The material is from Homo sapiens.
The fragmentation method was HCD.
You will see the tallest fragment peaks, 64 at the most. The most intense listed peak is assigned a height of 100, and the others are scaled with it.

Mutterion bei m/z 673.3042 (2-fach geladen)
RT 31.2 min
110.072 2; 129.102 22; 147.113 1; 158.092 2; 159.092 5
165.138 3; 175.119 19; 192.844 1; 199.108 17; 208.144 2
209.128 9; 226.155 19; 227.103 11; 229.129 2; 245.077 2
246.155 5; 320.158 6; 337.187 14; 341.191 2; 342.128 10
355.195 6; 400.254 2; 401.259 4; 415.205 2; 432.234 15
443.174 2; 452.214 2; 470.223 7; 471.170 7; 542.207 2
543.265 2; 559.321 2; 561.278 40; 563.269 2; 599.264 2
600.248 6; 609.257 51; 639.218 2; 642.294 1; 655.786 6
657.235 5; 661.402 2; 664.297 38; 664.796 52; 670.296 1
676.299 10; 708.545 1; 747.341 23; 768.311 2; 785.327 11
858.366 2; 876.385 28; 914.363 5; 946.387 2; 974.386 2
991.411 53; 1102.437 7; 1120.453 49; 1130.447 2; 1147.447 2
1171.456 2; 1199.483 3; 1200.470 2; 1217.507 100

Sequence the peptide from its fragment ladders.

Neutral precursor mass: 1344.594 Da, from m/z 673.3042 at charge 2+.

y series, read from the C-terminus, starting from water plus a proton (19.018):
y1 175.119: +156.101 = R
y2 246.155: +71.036 = A
y3 432.234: +186.079 = W
y4 561.278: +129.044 = E
y5 676.299: +115.021 = D
y6 747.341: +71.042 = A
y7 876.385: +129.044 = E
y8 991.411: +115.026 = D
y9 1120.453: +129.042 = E
y10 1217.507: +97.054 = P
Between the last y ion and the whole peptide (MH+): 128.09 = K

The b series goes from the N-terminus, and its starting value is a proton (1.007):
b2 226.155: +225.148 = tentatively K + P, order unknown
b3 355.195: +129.040 = E
b4 470.223: +115.028 = D
b5 599.264: +129.041 = E
b6 670.296: +71.032 = A
b7 785.327: +115.031 = D
b8 914.363: +129.036 = E
MH+ less water exceeds the last b ion by 413.23, corresponding to a gap, not read here

We match the spectrum to KPEDEADEWAR, calculated mass 1344.595 Da.

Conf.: confident, 99%
What each peak is: 158.092 = y1-NH3; 159.092 = Imm-W; 175.119 = y1; 199.108 = int(PE-CO); 208.144 = b2-H2O; 209.128 = b2-NH3; 226.155 = b2; 227.103 = int(PE); 229.129 = y2-NH3; 245.077 = int(ED); 246.155 = y2; 337.187 = b3-H2O; 342.128 = int(PED); 355.195 = b3; 415.205 = y3-NH3; 432.234 = y3; 452.214 = b4-H2O; 470.223 = b4; 471.170 = int(PEDE); 542.207 = int(PEDEA); 543.265 = y4-H2O; 561.278 = y4; 599.264 = b5; 600.248 = y10-H2O^2; 609.257 = y10^2; 657.235 = int(PEDEAD); 664.297 = parent-H2O^2; 664.796 = parent-NH3^2; 670.296 = b6; 676.299 = y5; 747.341 = y6; 768.311 = b7-NH3; 785.327 = b7; 858.366 = y7-H2O; 876.385 = y7; 914.363 = b8; 974.386 = y8-NH3; 991.411 = y8; 1102.437 = y9-H2O; 1120.453 = y9; 1199.483 = y10-H2O; 1200.470 = y10-NH3; 1217.507 = y10